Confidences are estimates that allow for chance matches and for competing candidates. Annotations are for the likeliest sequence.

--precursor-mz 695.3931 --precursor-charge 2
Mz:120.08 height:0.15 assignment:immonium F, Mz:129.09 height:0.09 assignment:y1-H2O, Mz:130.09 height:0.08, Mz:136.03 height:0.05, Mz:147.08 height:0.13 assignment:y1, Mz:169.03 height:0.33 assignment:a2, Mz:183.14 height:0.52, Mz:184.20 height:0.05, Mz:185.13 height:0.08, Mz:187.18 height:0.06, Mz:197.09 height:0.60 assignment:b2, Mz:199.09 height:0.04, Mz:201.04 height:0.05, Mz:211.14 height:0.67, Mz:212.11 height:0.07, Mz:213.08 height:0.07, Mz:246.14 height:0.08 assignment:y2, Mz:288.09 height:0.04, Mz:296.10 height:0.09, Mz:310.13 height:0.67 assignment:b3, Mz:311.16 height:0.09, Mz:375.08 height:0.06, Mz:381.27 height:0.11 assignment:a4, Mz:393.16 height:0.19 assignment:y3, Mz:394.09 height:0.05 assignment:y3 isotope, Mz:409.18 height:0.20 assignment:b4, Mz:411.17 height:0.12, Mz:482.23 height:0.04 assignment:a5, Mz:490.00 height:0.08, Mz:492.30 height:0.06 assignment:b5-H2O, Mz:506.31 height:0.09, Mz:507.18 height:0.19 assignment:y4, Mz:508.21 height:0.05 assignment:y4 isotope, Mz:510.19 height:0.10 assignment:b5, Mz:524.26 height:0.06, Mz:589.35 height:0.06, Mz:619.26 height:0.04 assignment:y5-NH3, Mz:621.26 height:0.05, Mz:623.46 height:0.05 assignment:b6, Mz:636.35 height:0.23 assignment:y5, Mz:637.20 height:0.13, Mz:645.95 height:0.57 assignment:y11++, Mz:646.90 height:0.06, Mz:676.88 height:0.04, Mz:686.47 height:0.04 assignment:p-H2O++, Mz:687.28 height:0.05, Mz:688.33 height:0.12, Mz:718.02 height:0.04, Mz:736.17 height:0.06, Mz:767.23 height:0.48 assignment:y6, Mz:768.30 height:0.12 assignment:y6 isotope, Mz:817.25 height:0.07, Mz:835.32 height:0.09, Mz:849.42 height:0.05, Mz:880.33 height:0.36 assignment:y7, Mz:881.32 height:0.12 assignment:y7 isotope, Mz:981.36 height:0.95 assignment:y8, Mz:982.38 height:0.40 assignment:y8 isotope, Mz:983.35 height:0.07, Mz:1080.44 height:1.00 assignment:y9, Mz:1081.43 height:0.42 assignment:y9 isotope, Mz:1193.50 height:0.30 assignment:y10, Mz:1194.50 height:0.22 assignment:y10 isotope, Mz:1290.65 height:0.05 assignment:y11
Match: VPIVTIMENFVK
Chance of being right: 99%
Calculated monoisotopic mass: 1388.7738 Da
Precursor error: -1.5 ppm
Intensity explained: 72%
Cleavages seen: 11 of 11
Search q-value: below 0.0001
Protein match: Protein male-specific lethal-3 (msl-3, P50536)
Residues: 232-243
Organism: Drosophila melanogaster
Observed mass: 1388.772 Da

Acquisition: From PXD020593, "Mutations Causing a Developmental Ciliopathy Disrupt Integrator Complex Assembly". Organisms in this study: Drosophila melanogaster and Homo sapiens. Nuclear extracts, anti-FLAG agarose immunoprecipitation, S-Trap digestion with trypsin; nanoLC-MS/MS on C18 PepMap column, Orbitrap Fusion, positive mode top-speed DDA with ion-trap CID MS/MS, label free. The protein sample was treated with trypsin for digestion. Spectrometer: Orbitrap Fusion. Fragments were measured at unit resolution, so match them within 0.5 m/z.